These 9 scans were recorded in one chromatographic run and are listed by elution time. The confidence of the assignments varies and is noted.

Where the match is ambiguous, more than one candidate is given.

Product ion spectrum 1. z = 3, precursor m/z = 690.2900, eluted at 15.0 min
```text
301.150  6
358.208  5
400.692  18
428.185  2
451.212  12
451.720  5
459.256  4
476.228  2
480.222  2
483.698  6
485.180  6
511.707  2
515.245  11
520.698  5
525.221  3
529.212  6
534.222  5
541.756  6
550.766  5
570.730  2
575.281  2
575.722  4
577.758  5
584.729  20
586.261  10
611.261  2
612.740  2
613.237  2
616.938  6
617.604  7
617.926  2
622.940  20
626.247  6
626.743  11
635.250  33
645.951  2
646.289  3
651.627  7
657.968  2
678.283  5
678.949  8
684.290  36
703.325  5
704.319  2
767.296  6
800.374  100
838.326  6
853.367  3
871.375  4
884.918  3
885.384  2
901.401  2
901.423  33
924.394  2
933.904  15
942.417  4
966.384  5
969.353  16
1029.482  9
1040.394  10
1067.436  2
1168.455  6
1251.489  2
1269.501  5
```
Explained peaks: 358.208 y3 +PNK; 459.256 y4 +T; 703.325 y6 +ED; 800.374 y7 +P; 400.692 y7^2; 901.423 y8 +T; 451.212 y8^2; 1029.482 y9 +Q; 550.766 y10^2 +A; 885.384 y16^2; 933.904 y17^2 +P; 622.940 y17^3; 515.245 b5; 969.353 b9; 485.180 b9^2; 1040.394 b10 +A; 520.698 b10^2; 1168.455 b11 +Q; 584.729 b11^2; 1269.501 b12 +T; 635.250 b12^2; 541.756 y10-H2O^2; 884.918 y17-H3PO4^2; 871.375 b9-H3PO4; 942.417 b10-H3PO4; 575.722 b11-H2O^2; 1251.489 b12-H2O; 586.261 b12-H3PO4^2; 626.247 b12-H2O^2; 626.743 b12-NH3^2; 684.290 precursor-H2O^3; 301.150 int AQT
Best match: DSPSKSS(ph)AEAQTPEDTPNK - 45%; alternatively DSPSKS(ph)SAEAQTPEDTPNK - 30%; alternatively DSPS(ph)KSSAEAQTPEDTPNK - 20%

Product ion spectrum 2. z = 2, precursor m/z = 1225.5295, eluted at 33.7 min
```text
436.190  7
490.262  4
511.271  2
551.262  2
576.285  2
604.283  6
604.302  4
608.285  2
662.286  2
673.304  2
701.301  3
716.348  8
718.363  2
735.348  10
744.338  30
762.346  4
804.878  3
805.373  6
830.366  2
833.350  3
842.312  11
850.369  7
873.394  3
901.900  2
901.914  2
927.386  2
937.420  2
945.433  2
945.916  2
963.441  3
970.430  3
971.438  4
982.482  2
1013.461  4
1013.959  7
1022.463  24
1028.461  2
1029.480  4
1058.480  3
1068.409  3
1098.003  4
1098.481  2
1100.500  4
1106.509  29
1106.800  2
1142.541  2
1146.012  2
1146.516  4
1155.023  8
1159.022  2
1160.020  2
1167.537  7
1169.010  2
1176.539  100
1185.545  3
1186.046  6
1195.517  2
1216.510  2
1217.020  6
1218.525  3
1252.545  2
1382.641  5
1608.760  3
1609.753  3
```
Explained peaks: 490.262 y4; 604.302 y5 +N; 735.348 y6 +M; 850.369 y7 +D; 963.441 y8 +L; 1100.500 y9 +H; 1382.641 y13; 1608.760 y15 +PE; 804.878 y15^2; 873.394 y16^2 +H; 901.914 y17^2 +G; 945.433 y18^2 +S; 1022.463 y20^2 +PG; 1106.509 y22^2 +PA; 842.312 b9; 1068.409 b11 +PE; 833.350 y7-NH3; 1013.461 y20-H2O^2; 1013.959 y20-NH3^2; 1098.003 y22-NH3^2; 744.338 b9-H3PO4; 970.430 b11-H3PO4; 1176.539 precursor-H3PO4^2; 1216.510 precursor-H2O^2; 1217.020 precursor-NH3^2; 436.190 int PGSGH; 805.373 y15^2 isotope; 1609.753 y15 isotope
Best match: AS(ph)PAPGSGHPEGPGAHLDMNSLDR - 99%
Intensity explained: 73%

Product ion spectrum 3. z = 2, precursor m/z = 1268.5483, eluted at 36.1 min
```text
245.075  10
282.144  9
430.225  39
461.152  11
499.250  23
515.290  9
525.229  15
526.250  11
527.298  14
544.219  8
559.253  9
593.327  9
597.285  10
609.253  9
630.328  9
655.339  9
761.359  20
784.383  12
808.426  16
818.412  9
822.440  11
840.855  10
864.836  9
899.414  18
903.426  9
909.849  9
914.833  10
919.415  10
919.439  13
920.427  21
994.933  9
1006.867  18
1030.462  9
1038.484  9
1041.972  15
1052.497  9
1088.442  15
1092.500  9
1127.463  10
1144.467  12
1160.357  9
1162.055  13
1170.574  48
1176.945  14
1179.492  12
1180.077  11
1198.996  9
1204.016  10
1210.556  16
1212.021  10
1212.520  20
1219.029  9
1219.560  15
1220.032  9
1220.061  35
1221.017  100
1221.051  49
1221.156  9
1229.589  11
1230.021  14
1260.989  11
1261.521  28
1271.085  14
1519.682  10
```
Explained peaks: 430.225 y4; 919.439 y8; 784.383 b9; 899.414 b10 +D; 499.250 y5-H3PO4; 525.229 b6-H2O; 1519.682 b16-H3PO4; 1219.560 precursor-H3PO4^2; 1220.061 precursor-H3PO4^2 isotope
Best match: GPTTGEGALDLSDVHS(ph)PPKS(ph)PEGK - 55%

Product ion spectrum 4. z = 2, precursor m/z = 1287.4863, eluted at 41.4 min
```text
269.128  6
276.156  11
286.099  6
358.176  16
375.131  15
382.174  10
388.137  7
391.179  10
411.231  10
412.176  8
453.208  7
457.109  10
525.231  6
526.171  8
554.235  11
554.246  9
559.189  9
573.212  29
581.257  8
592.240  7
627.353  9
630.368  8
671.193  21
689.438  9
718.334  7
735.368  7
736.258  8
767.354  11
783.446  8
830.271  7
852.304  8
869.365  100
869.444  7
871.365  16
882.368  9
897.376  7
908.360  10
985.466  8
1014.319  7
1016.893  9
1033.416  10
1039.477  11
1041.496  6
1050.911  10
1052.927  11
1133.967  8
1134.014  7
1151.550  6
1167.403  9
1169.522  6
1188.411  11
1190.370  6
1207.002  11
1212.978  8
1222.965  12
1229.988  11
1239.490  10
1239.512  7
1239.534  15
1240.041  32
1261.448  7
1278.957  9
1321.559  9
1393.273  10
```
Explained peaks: 276.156 y2 +EK; 391.179 y3 +D; 554.246 y4 +Y; 869.365 y7 +PMS; 1039.477 y9 +GL; 358.176 b4; 269.128 b3-H2O; 1278.957 precursor-NH3^2; 388.137 int EEE
Best match: QASASY(ph)DSEEEEEGLPMSYDEK - 45%; alternatively QASAS(ph)YDSEEEEEGLPMSYDEK - 25%; alternatively QASASYDS(ph)EEEEEGLPMSYDEK - 15%; alternatively QAS(ph)ASYDSEEEEEGLPMSYDEK - 5%

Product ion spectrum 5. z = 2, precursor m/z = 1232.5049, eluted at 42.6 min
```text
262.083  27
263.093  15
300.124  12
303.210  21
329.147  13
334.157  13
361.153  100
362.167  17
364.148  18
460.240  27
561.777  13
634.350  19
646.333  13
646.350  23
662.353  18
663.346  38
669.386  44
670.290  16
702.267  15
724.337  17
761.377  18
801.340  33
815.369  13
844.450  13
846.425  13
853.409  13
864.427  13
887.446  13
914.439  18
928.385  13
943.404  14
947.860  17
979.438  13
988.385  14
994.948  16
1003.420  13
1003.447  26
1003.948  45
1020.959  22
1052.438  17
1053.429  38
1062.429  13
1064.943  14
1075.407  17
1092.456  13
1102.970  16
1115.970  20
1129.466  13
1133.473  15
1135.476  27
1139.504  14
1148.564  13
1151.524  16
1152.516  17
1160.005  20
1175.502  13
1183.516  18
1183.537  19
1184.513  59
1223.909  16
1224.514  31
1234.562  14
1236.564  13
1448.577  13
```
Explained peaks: 303.210 y2 +RK; 646.350 y5 +DEV; 761.377 y6 +D; 928.385 y7 +S(ph); 1075.407 y8 +M(ox); 1052.438 y17^2; 262.083 b2 +M(ox)N; 361.153 b3 +V; 1062.429 b9; 1092.456 y9-H3PO4; 1003.447 y17-H3PO4^2; 670.290 b6-H2O; 801.340 b7-H2O; 1183.516 precursor-H3PO4^2; 1003.948 y17-H3PO4^2 isotope
Best match: M(ox)NVPETMNEVLDM(ox)S(ph)DDEVRK - 90%
Intensity explained: 31%

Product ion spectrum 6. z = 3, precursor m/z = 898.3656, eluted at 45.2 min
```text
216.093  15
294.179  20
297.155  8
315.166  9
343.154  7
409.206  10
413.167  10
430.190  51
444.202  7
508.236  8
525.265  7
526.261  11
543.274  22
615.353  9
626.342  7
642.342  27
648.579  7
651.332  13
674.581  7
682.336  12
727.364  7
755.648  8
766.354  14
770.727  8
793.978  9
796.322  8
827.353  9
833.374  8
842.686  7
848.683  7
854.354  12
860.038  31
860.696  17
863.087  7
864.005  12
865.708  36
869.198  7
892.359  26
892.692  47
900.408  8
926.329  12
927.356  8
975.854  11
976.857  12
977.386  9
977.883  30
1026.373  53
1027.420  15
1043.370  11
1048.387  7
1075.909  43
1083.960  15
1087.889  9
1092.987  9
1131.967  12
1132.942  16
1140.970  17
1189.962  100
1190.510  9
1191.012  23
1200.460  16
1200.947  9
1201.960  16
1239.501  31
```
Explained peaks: 294.179 y2 +FK; 409.206 y3 +D; 651.332 y5 +EI; 766.354 y6 +D; 1048.387 y8 +S(ph)D; 975.854 y15^2; 1026.373 y16^2 +T; 1075.909 y17^2 +V; 1189.962 y19^2 +DL; 1239.501 y20^2 +V; 315.166 b3 +NTV; 430.190 b4 +D; 543.274 b5 +L; 642.342 b6 +V; 1200.460 b20^2; 796.322 y13-H3PO4^2; 977.386 y16-H3PO4^2; 1140.970 y19-H3PO4^2; 1190.510 y20-H3PO4^2; 297.155 b3-H2O; 413.167 b4-NH3; 525.265 b5-H2O; 865.708 precursor-H3PO4^3; 892.359 precursor-H2O^3; 892.692 precursor-NH3^3; 1191.012 y20-H3PO4^2 isotope
Best match: NTVDLVTTC(cam)HIHS(ph)SS(ph)DDEIDFK - 40%; alternatively NTVDLVTTC(cam)HIHSS(ph)S(ph)DDEIDFK - 35%; alternatively NTVDLVTTC(cam)HIHS(ph)S(ph)SDDEIDFK - 20%

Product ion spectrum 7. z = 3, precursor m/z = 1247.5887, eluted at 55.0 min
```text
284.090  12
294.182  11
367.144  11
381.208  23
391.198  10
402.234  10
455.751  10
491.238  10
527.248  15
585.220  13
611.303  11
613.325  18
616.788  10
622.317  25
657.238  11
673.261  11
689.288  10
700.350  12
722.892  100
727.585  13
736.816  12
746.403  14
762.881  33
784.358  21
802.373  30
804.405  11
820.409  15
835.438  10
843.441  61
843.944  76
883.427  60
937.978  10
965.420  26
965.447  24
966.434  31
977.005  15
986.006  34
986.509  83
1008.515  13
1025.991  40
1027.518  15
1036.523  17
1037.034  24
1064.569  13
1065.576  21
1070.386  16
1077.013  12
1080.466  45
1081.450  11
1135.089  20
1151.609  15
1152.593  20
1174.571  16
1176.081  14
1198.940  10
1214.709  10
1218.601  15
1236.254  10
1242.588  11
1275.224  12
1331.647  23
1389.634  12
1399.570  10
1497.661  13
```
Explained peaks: 402.234 y4; 613.325 y7 +PGG; 700.350 y8 +S; 455.751 y10^2 +PL; 1064.569 y12 +PG; 1151.609 y13 +S; 722.892 y16^2 +PPV; 883.427 y19^2 +PGS(ph); 1025.991 y22^2 +PST; 1174.571 y25^2 +PVT; 689.288 b7; 802.373 b8 +L; 965.447 b9 +Y; 1080.466 b10 +D; 977.005 y22-H3PO4^2; 1027.518 y23-H3PO4^2; 784.358 b8-H2O; 294.182 int PPV; 611.303 int PESPVT
Best match: AMVADNSLYDPESPVTPSTPGS(ph)PPVSPGPLSPGGTPGK - 40%; alternatively AMVADNSLYDPESPVTPST(ph)PGSPPVSPGPLSPGGTPGK - 25%; alternatively AMVADNSLYDPESPVTPS(ph)TPGSPPVSPGPLSPGGTPGK - 15%

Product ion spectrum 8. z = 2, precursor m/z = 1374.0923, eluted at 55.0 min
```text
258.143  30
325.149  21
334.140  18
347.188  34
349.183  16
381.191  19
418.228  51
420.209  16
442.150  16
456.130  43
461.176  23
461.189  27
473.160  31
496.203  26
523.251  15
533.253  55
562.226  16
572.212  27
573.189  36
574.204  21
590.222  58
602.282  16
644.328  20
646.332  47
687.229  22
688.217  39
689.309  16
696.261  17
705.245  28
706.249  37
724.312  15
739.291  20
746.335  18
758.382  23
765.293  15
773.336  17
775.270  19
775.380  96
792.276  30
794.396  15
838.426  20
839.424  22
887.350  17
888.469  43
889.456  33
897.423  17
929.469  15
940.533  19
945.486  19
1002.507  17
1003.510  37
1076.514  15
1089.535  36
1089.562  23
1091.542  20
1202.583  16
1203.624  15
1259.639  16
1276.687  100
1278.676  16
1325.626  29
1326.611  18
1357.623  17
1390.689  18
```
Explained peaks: 347.188 y3 +AEK; 418.228 y4 +A; 533.253 y5 +D; 646.332 y6 +L; 775.380 y7 +E; 888.469 y8 +L; 1002.507 y9 +N; 1089.535 y10 +S; 1390.689 y13 +STL; 838.426 y16^2 +PTS; 461.176 b4; 590.222 b5 +E; 705.245 b6 +D; 792.276 b7 +S; 258.143 y2-H2O; 929.469 y18-H3PO4^2; 572.212 b5-H2O; 573.189 b5-NH3; 687.229 b6-H2O; 688.217 b6-NH3; 775.270 b7-NH3; 887.350 b8-H2O; 562.226 a5; 473.160 int NNED
Best match: MTNNEDSLS(ph)PTSSTLSNLELDAAEK - 90%
Intensity explained: 47%

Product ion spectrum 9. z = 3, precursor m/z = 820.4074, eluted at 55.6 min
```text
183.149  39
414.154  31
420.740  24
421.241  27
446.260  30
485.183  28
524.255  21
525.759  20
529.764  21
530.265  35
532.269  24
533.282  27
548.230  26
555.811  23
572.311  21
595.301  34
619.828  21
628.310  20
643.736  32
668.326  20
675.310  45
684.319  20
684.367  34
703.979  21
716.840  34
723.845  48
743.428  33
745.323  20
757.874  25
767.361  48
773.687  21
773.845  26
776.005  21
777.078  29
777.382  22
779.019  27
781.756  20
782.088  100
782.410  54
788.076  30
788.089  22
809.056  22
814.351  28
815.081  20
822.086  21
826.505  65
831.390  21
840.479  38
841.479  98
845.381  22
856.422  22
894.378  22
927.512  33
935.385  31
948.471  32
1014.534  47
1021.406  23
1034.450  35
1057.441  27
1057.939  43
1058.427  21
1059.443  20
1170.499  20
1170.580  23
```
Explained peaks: 446.260 y4; 743.428 y7 +PLS; 840.479 y8 +P; 420.740 y8^2; 927.512 y9 +S; 675.310 b6; 1170.580 b11-H2O
Best match: T(ph)PSPLVLEGTIEQSSPPLSPTTK - 60%; alternatively TPS(ph)PLVLEGTIEQSSPPLSPTTK - 30%

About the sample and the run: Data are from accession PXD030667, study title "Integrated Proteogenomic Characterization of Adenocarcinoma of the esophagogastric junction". Sampled organism(s): Homo sapiens. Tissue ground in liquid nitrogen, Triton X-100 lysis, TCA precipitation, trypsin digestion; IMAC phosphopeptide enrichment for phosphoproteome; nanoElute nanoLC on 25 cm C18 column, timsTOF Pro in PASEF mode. For digestion, trypsin was used.